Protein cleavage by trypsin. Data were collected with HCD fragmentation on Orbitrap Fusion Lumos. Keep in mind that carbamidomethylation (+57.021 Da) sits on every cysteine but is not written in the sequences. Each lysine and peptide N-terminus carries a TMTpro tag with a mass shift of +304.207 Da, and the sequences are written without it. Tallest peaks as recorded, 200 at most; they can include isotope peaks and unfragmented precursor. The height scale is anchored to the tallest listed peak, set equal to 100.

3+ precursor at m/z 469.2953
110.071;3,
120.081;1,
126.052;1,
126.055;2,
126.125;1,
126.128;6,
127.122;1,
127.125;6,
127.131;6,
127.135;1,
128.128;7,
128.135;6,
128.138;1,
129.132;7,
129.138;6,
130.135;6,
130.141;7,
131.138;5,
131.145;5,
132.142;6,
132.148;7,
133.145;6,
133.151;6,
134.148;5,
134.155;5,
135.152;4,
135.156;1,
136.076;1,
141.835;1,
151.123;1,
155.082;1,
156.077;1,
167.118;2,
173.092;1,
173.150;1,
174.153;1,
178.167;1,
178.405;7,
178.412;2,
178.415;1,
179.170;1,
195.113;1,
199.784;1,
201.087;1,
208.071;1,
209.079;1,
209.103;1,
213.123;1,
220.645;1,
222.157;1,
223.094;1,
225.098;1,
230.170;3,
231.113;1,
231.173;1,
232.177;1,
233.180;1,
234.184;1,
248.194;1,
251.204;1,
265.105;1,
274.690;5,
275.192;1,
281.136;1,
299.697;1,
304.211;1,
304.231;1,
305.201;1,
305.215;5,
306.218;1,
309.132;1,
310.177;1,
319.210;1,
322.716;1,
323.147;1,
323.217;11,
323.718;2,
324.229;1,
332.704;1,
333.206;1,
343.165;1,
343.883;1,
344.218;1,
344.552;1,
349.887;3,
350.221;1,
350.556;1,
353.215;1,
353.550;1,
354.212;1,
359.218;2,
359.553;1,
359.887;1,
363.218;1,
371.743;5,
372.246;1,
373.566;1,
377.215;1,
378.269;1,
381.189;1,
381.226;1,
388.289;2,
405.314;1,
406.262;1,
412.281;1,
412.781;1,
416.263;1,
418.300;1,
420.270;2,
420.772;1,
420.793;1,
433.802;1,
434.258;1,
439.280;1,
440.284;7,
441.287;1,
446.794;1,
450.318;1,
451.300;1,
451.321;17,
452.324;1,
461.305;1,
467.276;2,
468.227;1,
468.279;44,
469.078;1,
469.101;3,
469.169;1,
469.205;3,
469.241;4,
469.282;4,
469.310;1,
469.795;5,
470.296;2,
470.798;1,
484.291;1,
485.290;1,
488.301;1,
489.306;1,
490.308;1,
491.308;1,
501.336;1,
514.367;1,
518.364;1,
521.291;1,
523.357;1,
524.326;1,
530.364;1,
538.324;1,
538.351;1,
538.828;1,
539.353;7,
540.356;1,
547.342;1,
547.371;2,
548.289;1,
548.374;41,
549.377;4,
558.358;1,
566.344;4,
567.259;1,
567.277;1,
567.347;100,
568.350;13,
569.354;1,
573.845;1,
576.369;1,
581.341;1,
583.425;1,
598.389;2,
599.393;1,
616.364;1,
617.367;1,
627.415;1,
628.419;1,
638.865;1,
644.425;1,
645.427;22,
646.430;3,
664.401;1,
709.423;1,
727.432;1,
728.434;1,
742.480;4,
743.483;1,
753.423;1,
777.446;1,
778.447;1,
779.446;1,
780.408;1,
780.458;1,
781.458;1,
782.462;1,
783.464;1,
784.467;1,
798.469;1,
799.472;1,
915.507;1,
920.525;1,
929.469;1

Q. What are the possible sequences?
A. YVPPPPK, firm

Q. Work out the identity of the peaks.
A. y1 = 451.321, y2 = 548.374, y2^2 = 274.690, y3 = 645.427, y3^2 = 323.217, y4 = 742.480, y4^2 = 371.743, y5^2 = 420.270, b2 = 567.347, b3 = 664.401, y2-18 = 530.364, y3-18 = 627.415, a1 = 440.284, a2 = 539.353, int(PP-28) = 167.118, int(PP) = 195.113, imm Y = 136.076, intact tag = 305.215, reporter = 126.125, reporter = 126.128, reporter = 127.122, reporter = 127.125, reporter = 127.131, reporter = 127.135, reporter = 128.128, reporter = 128.135, reporter = 128.138, reporter = 129.132, reporter = 129.138, reporter = 130.135, reporter = 130.141, reporter = 131.138, reporter = 131.145, reporter = 132.142, reporter = 132.148, reporter = 133.145, reporter = 133.151, reporter = 134.148, reporter = 134.155, reporter = 135.152, reporter = 135.156, y2^2 isotope = 275.192, intact tag isotope = 306.218, y3^2 isotope = 323.718, y4^2 isotope = 372.246, y5^2 isotope = 420.772, a1 isotope = 441.287, y1 isotope = 452.324, a2 isotope = 540.356, y2 isotope = 549.377, b2 isotope = 568.350, b2 2nd isotope = 569.354, y3-18 isotope = 628.419, y3 isotope = 646.430, y4 isotope = 743.483

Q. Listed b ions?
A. b2 and b3.

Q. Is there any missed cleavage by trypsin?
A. No, none.

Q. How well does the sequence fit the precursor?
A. theoretical_mz=469.2948; error=+1.0 ppm.